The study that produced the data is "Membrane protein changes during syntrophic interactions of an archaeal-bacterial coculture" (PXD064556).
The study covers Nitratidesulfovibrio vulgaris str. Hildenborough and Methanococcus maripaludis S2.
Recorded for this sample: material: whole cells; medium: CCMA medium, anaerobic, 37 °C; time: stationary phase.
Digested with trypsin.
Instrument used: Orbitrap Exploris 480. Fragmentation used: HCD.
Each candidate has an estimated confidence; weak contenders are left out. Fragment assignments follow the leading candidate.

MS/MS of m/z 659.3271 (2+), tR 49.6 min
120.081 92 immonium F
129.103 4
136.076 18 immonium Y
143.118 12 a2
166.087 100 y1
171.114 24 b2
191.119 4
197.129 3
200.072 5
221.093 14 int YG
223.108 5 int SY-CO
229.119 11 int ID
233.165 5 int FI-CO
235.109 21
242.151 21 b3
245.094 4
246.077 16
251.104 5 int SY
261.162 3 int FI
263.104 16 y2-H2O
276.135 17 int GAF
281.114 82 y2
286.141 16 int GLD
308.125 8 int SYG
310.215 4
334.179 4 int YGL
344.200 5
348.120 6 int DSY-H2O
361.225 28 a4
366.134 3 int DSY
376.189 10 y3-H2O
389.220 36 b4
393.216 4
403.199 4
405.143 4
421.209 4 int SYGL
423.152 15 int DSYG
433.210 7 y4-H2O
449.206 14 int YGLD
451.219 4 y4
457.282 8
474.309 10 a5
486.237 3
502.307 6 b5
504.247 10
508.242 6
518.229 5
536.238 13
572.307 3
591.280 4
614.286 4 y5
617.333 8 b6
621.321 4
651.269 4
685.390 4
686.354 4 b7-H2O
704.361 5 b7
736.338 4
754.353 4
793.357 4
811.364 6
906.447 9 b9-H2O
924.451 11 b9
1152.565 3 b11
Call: IGAFIDSYGLDF (confident)
Chemical formula: C63H88N12O19
Monoisotopic mass: 1316.6289 Da
Share of listed intensity explained: 80%
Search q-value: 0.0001
Order not fixed by the main ion series: I1-G2